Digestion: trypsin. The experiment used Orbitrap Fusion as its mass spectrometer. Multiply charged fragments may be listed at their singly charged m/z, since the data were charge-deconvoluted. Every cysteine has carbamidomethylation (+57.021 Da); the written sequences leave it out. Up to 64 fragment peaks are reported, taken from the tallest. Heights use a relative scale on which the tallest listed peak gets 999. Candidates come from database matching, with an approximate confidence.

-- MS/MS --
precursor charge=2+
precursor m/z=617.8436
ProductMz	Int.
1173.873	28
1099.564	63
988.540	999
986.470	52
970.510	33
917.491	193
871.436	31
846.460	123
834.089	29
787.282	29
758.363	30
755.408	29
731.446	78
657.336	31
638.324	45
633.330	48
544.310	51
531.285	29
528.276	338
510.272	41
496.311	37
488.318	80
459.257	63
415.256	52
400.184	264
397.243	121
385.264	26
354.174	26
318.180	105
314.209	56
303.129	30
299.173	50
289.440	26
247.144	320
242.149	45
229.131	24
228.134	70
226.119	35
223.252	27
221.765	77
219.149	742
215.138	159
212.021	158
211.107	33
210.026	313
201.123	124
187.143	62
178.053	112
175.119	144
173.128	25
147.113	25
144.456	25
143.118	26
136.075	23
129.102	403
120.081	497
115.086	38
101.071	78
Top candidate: FVAADDKTVLR, confident
Modified residues: none; Formula: C55H91N15O17; Mass error: +0.7 ppm; Intensity explained: 51%
Explained peaks: 988.540 y9, 219.149 a2, 120.081 imm F, 247.144 b2, 175.119 y1, 201.123 int TV, 846.460 y7, 318.180 b3, 488.318 y4, 731.446 y6, 459.257 y8^2, 314.209 int TVL, 544.310 y10^2, 242.149 int VAA, 173.128 int TV-28, 229.131 b2-18